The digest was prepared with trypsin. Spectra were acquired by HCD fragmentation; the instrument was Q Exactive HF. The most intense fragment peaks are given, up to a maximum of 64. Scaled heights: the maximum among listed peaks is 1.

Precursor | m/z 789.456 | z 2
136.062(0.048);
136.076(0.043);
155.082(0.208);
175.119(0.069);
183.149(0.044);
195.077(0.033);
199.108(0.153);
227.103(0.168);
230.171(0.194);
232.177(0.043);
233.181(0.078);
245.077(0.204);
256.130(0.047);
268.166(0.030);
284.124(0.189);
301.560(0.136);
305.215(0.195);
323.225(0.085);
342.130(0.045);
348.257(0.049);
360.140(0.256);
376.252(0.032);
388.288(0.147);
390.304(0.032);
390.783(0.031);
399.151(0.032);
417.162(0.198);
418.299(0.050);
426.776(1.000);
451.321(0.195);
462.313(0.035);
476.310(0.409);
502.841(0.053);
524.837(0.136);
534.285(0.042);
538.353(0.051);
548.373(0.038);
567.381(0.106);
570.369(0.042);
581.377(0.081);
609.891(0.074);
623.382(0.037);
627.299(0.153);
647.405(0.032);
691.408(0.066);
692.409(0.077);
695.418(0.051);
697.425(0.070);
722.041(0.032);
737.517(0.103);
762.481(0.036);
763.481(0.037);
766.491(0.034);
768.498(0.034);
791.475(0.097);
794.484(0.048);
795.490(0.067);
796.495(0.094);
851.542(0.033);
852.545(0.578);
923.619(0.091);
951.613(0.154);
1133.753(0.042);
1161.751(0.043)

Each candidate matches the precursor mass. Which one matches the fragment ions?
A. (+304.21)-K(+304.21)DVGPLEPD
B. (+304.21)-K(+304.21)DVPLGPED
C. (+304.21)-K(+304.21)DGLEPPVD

Best fit: B
Count the b and y ions that match: 6 for A, 10 for B and 2 for C.

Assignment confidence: 99%
Peak assignments: 852.545 [b2]; 360.140 [y3]; 245.077 [y2-H2O]; 417.162 [y4]; 305.215 [cleaved tag]; 284.124 [internal GPE]; 951.613 [b3]; 627.299 [y6]; 524.837 [b4^2]; 737.517 [b1]; 923.619 [a3]; 581.377 [b5^2]; 609.891 [b6^2]; 342.130 [y3-H2O]; 1161.751 [b5]; 1133.753 [a5]; 399.151 [y4-H2O]; 268.166 [internal PLG]